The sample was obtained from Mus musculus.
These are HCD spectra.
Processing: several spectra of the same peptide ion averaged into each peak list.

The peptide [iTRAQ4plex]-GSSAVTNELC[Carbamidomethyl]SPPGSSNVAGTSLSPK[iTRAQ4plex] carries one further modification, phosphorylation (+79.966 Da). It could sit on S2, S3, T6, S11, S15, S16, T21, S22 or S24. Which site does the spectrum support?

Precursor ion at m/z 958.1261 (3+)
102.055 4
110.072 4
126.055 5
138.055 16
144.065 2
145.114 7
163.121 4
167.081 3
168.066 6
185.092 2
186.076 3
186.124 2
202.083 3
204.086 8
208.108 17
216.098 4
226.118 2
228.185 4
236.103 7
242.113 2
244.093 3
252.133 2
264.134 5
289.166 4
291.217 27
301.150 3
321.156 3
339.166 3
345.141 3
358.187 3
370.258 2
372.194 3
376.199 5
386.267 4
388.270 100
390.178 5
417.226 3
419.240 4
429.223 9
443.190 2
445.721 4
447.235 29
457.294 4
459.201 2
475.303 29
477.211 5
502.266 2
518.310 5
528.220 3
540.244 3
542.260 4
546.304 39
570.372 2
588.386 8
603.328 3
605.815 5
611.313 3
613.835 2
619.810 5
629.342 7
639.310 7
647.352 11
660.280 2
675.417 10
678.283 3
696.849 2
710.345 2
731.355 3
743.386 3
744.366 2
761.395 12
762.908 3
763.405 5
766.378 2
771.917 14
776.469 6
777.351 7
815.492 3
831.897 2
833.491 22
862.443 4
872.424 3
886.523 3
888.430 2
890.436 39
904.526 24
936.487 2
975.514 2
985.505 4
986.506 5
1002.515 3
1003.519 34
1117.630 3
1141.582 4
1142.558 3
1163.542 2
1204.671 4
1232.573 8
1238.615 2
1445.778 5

The answer is S11, corresponding to [iTRAQ4plex]-GSSAVTNELC[Carbamidomethyl]S[Phospho]PPGSSNVAGTSLSPK[iTRAQ4plex]. Take y15^2 at 771.917 and y14 at 1445.778: this evidence fits S11 and not S15. What is seen for b7 at 761.395, b8 at 890.436 and b9 at 1003.519 fits S11 and does not fit T6. When tested against y15^2 at 771.917, y11 at 1204.671 and y14 at 1445.778, the placement at S11 holds and the placement at S16 does not.

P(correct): 98%
Marked peaks:
mz,ion
102.055,imm. E
145.114,whole tag
167.081,internal-SP-H2O
185.092,internal-SP
186.124,y2-NH3^2
202.083,internal-SN
216.098,internal-TN
242.113,internal-PGS
244.093,internal-NE
252.133,internal-PPG
289.166,b2
291.217,y1
301.150,internal-SNV
339.166,internal-PPGS
345.141,internal-TNE
358.187,b3-H2O
370.258,y2-H2O
372.194,internal-SNVA
376.199,b3
388.270,y2
419.240,a4
429.223,b4-H2O
443.190,internal-PGSSN
447.235,b4
457.294,y3-H2O
475.303,y3
518.310,a5
540.244,internal-PPGSSN
542.260,internal-PGSSNV
546.304,b5
570.372,y4-H2O
588.386,y4
629.342,b6-H2O
647.352,b6
675.417,y5
743.386,b7-H2O
744.366,b7-NH3
761.395,b7
762.908,y15-H2O^2
763.405,y15-NH3^2
771.917,y15^2
776.469,y6
833.491,y7
862.443,a8
872.424,b8-H2O
886.523,y8-H2O
890.436,b8
904.526,y8
985.505,b9-H2O
986.506,b9-NH3
1003.519,b9
1117.630,y10
1163.542,b10
1204.671,y11
1232.573,b11-H3PO4
1445.778,y14